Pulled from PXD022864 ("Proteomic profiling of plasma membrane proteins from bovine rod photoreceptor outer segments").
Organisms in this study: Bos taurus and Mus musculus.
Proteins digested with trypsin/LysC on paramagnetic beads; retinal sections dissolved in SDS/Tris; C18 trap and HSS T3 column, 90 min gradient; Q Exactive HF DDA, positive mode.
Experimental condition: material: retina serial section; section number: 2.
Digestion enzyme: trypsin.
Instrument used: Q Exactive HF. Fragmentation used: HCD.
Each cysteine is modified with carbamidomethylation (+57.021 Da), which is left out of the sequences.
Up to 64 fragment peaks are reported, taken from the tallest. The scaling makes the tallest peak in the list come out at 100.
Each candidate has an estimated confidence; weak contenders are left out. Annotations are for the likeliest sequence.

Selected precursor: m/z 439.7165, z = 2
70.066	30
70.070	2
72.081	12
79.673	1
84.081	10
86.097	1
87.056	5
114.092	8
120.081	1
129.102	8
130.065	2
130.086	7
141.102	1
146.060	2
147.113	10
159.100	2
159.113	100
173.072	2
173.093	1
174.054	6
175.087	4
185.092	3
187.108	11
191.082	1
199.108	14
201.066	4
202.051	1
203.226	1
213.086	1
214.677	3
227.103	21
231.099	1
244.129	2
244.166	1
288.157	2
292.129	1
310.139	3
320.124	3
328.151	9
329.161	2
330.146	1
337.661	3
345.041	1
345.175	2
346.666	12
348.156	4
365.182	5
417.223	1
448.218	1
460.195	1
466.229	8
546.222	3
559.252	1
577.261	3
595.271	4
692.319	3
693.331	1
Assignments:
147.113 → y1 +K
365.182 → y2 +W[+31.9898]
466.229 → y3 +T
595.271 → y4 +E
692.319 → y5 +P
346.666 → y5++
187.108 → b2 +SV
129.102 → y1-H2O
130.086 → y1-NH3
348.156 → y2-NH3
448.218 → y3-H2O
577.261 → y4-H2O
337.661 → y5-H2O++
159.113 → a2
199.108 → int. PE-CO
213.086 → int. ET-H2O
227.103 → int. PE
231.099 → int. ET
292.129 → int. TW[+31.9898]-CO
310.139 → int. PET-H2O
320.124 → int. TW[+31.9898]
328.151 → int. PET
546.222 → int. PETW[+31.9898]
70.066 → Imm-P
72.081 → Imm-V
84.081 → Imm-K-NH3
Likeliest peptide: SVPETW[+31.9898]K (fairly confident, 90%)
Modifications: dioxidation on W6; Calculated mass: 877.4181 Da; Precursor mass error: +0.3 ppm; Matched intensity: 81%; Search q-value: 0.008; Order taken from the database: S1-V2